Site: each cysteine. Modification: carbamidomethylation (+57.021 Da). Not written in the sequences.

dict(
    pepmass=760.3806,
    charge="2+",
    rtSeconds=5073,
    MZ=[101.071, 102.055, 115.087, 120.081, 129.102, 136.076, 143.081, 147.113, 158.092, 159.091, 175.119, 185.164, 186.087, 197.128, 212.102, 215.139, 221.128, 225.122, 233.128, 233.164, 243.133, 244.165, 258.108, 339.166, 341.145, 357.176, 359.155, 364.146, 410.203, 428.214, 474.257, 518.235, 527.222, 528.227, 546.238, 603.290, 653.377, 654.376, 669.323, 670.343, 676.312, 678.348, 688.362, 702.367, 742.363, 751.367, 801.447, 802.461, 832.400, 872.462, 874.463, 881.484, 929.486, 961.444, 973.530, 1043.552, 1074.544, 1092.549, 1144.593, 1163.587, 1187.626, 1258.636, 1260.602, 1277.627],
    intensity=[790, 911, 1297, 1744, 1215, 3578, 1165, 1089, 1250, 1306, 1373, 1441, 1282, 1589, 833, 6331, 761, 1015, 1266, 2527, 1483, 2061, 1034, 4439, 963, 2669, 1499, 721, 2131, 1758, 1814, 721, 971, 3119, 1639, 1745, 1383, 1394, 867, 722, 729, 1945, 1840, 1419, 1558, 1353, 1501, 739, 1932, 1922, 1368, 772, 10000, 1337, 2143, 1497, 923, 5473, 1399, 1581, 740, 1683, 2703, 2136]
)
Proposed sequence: EINAYGGLVNNMPK
Certainty: secure, 99%
Lower-ranked matches: none close
PTMs: none; Chemical formula: C66H106N18O21S; Calculated monoisotopic mass: 1518.7501 Da; Error: -2.2 ppm; Bond coverage: 8 of 13; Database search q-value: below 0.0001; Precursor neutral mass: 1518.747 Da; Order not fixed by the main ion series: E1-I2, G7-V9, N10-M12
Fragment assignments: a1 102.06, y1-H2O 129.10, imm. Y 136.08, y1 147.11, internal NA-CO 158.09, internal NA 186.09, a2 215.14, b2-H2O 225.12, b2 243.13, y2 244.17, b3-H2O 339.17, b3 357.18, b4-H2O 410.20, b4 428.21, y5 603.29, y8 872.46, y9 929.49, y10 1092.55, y11 1163.59, y12-NH3 1260.60, y12 1277.63
Apparently also in the isolation window: YPNTNQIEEALAR [z=2] - y1 175.12, y6 688.36, y7 801.45, y9 1043.55, y10 1144.59, y11 1258.64

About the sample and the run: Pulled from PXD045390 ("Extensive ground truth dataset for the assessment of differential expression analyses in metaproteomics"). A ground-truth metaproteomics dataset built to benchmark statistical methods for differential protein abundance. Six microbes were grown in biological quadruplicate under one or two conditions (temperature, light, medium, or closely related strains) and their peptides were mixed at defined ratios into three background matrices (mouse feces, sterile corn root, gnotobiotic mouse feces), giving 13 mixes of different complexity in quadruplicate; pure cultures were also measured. Proteins were proteolysed with trypsin. The mass spectrometer used was Orbitrap Exploris 480, with HCD as the fragmentation method.